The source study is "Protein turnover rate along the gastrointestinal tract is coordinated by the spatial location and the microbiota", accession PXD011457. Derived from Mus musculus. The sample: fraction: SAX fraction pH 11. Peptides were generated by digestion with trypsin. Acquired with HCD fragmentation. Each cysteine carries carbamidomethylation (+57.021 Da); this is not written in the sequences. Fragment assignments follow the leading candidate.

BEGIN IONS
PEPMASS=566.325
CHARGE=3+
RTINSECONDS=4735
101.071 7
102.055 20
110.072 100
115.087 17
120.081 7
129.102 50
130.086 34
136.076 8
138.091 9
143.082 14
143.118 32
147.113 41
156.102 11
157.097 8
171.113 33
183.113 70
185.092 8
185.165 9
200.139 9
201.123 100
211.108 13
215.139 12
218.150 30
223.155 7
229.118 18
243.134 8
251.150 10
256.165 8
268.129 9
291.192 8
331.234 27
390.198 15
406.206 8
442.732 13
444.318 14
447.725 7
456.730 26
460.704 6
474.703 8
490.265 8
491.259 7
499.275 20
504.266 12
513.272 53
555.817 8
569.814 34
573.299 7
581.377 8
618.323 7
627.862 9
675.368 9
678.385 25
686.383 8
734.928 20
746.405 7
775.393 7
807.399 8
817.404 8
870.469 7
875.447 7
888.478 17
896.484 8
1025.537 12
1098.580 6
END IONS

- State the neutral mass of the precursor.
  1695.953 Da; that is (m/z − 1.00728) times 3.

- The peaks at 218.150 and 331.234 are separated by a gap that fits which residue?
  The interval measures 113.084 and matches leucine or isoleucine (L/I), residue mass 113.084.

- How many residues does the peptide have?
  Residue count: 15.

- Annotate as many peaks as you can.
  a1 at 102.055; H immonium at 110.072; y1-H2O at 129.102; y1-NH3 at 130.086; y1 at 147.113; y2-H2O at 200.139; a2 at 201.123; b2-H2O at 211.108; int LT at 215.139; y2 at 218.150; int HL-CO at 223.155; b2 at 229.118; int HL at 251.150; y5^2 at 291.192; y3 at 331.234; y4 at 444.318; y5 at 581.377; b11-H2O^2 at 618.323; y11^2 at 627.862; y12^2 at 678.385; b6 at 686.383; y13^2 at 734.928; b8-H2O at 896.484; b10-H2O at 1098.580

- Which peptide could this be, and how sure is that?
  EVLTSRLDTTHLLAK
Est. probability: 99%